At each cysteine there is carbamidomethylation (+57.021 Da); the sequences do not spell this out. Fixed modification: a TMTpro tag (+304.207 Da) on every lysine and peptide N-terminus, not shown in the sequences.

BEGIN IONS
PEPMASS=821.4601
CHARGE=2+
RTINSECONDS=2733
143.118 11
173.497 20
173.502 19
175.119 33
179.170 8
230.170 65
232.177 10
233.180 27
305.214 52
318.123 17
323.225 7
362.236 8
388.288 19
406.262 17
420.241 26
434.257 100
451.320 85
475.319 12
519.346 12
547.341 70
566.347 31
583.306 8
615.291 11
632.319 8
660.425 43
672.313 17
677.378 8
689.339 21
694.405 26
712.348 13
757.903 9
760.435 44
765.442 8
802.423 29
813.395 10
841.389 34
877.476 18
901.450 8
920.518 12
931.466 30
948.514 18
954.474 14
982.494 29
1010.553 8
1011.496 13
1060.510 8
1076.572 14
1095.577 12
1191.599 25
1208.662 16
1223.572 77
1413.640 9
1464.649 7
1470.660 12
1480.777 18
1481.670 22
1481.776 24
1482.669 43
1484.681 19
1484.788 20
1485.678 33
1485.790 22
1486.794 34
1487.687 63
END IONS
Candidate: ELLCGAQDK
Reliability: firm, 99%
Lower-ranked matches: n/a
Modified residues: only the fixed ones; Elemental formula: C58[13C]14H122N14[15N]4O22S; Theoretical neutral mass: 1640.9053 Da; Error: +0.2 ppm; Share of listed intensity explained: 38%; Bonds covered: 7 of 8; Measured neutral mass: 1640.906 Da; Residues the ladder does not order: C4-G5
Assignments:
| m/z | ion |
|---|---|
| 305.214 | whole tag |
| 406.262 | a1 |
| 434.257 | b1 |
| 451.320 | y1 |
| 519.346 | a2 |
| 547.341 | b2 |
| 566.347 | y2 |
| 660.425 | b3 |
| 677.378 | y3-NH3 |
| 694.405 | y3 |
| 765.442 | y4 |
| 877.476 | b5 |
| 920.518 | a6 |
| 948.514 | b6 |
| 982.494 | y6 |
| 1076.572 | b7 |
| 1095.577 | y7 |
| 1191.599 | b8 |
| 1208.662 | y8 |
Probably mixed in: DYEEIGPSICR, 2+, precursor 821.91. Ions: y1 175.119, b2 583.306, y5 632.319, y6 689.339, b3 712.348, y7 802.423, b4 841.389, y8 931.466, b5 954.474, b6 1011.496, y9 1060.510, y10 1223.572

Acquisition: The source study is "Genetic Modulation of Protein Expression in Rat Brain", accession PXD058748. The sample is from Rattus norvegicus. Sample details: material: whole brain. Protease for the digest: trypsin. Spectra from Orbitrap Fusion, fragmentation method HCD.